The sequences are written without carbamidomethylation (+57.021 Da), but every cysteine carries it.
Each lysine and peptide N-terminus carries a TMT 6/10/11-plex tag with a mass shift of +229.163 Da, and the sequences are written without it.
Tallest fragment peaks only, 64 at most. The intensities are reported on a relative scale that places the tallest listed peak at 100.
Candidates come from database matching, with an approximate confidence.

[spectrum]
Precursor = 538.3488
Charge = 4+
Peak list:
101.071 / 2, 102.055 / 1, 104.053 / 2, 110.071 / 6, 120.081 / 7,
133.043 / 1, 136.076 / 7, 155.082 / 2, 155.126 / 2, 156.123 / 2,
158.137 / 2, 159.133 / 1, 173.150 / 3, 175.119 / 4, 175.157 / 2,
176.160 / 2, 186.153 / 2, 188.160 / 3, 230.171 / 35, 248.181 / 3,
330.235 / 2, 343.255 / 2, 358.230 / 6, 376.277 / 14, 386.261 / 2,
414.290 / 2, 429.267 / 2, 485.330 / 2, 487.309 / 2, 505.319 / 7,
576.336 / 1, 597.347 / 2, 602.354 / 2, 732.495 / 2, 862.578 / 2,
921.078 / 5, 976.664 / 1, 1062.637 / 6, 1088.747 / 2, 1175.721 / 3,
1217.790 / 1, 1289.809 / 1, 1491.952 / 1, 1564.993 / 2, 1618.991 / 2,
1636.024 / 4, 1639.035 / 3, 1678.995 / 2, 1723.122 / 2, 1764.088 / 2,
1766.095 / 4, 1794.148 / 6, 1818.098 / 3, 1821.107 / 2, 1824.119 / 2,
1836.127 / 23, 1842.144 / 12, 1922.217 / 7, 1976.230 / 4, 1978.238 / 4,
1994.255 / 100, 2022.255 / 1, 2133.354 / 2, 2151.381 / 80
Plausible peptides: {"QAFKELLKEK": "strong, 90%"}
Mods: only the fixed ones | Chemical formula: C89[13C]16H176N18[15N]4O24 | Theoretical neutral mass: 2149.3646 Da | Matched intensity: 22% | Bonds covered: 9 of 9 | Species: Homo sapiens
Peak identities: 230.171 is intact tag, 376.277 is y1, 505.319 is y2, 120.081 is Imm-F, 1062.637 is b5, 358.230 is b1, 1175.721 is b6, 862.578 is y3, 429.267 is b2, 101.071 is Imm-Q, 330.235 is a1, 1088.747 is y5, 487.309 is y2-H2O, 576.336 is b3, 102.055 is Imm-E, 1217.790 is y6

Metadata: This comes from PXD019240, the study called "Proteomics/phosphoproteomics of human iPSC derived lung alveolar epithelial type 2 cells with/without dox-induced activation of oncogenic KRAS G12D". Species: Homo sapiens. Peptides were produced with trypsin as the protease. Spectra from Q Exactive HF-X. The software merged each recognised isotope cluster into one peak at charge 1.